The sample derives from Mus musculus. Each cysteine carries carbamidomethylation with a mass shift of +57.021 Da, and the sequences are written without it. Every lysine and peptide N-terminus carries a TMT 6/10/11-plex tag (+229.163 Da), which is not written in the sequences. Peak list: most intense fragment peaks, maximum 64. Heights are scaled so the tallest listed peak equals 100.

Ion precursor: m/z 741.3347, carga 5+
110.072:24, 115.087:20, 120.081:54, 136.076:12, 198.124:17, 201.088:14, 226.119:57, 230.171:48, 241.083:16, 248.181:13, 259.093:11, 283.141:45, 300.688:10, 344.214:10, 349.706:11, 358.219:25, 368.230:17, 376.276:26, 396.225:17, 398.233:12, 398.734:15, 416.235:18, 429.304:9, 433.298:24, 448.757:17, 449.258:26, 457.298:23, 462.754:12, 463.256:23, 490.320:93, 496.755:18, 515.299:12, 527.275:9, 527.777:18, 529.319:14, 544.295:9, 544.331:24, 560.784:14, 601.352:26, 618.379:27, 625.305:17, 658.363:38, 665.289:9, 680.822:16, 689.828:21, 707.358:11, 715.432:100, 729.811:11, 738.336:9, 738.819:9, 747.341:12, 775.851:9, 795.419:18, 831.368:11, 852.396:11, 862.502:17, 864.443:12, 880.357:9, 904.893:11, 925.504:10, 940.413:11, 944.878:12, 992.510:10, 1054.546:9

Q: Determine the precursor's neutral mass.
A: From (m/z − 1.00728) × 5 we get 3701.637 Da.

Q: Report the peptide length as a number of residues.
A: Number of residues: 29.

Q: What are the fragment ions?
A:
* 376.276 = y1 +K
* 433.298 = y2 +G
* 490.320 = y3 +G
* 618.379 = y4 +Q
* 715.432 = y5 +P
* 358.219 = y5^2+
* 862.502 = y6 +F
* 416.235 = b2 +GE
* 529.319 = b3 +L
* 658.363 = b4 +E
* 795.419 = b5 +H
* 738.819 = b10^2+
* 601.352 = y4-NH3
* 349.706 = y5-NH3^2+
* 864.443 = b6-H3PO4
* 992.510 = b7-H3PO4
* 496.755 = b7-H3PO4^2+
* 560.784 = b8-H3PO4^2+
* 625.305 = b9-H3PO4^2+
* 665.289 = b9-H2O^2+
* 689.828 = b10-H3PO4^2+
* 729.811 = b10-H2O^2+
* 747.341 = b11-H3PO4^2+
* 775.851 = b12-H3PO4^2+
* 880.357 = b13-H2O^2+
* 904.893 = b14-H3PO4^2+
* 944.878 = b14-H2O^2+
* 940.413 = b15-H3PO4^2+
* 198.124 = int. PQ-CO
* 201.088 = int. EA
* 226.119 = int. PQ
* 241.083 = int. EE-H2O
* 259.093 = int. EE
* 283.141 = int. PQG
* 396.225 = int. PQGL
* 110.072 = H immonium
* 120.081 = F immonium
* 230.171 = whole tag

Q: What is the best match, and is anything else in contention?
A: {"GELEHS(ph)QQEEDGEEAMVGT(ph)PQGLFPQGGK": "99%"}

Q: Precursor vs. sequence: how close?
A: Theory gives m/z 741.3345; the error is then +0.2 ppm.